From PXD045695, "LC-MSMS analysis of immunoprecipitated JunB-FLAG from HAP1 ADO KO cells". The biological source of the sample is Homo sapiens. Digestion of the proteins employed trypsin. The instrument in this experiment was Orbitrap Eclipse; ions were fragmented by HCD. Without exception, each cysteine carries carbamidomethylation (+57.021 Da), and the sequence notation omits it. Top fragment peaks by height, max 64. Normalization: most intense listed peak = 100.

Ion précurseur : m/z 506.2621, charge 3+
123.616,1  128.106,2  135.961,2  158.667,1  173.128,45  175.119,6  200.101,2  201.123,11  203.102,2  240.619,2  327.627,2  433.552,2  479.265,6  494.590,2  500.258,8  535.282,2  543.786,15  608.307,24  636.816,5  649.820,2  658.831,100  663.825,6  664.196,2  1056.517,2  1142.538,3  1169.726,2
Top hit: SLTEEQQQRIER
Confidence: fairly high
Formula: C61H105N21O24
Precursor mass error: +0.2 ppm
Share of listed intensity explained: 84%
Cleavages seen: 5 of 11
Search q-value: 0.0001
Protein match: TIMELESS-interacting protein (TIPIN, Q9BVW5)
Protein positions: 194-205
Taxon: Homo sapiens
Order not fixed by the main ion series: S1-L2, Q6-E11
Fragment annotation:
123.616,1 [unassigned]  128.106,2 [unassigned]  135.961,2 [unassigned]  158.667,1 [unassigned]  173.128,45 [a2+]  175.119,6 [y1+]  200.101,2 [unassigned]  201.123,11 [b2+]  203.102,2 [unassigned]  240.619,2 [unassigned]  327.627,2 [unassigned]  433.552,2 [unassigned]  479.265,6 [y7++]  494.590,2 [unassigned]  500.258,8 [precursor-H2O+++]  535.282,2 [unassigned]  543.786,15 [y8++]  608.307,24 [y9++]  636.816,5 [unassigned]  649.820,2 [y10-H2O++]  658.831,100 [y10++]  663.825,6 [unassigned]  664.196,2 [unassigned]  1056.517,2 [unassigned]  1142.538,3 [unassigned]  1169.726,2 [unassigned]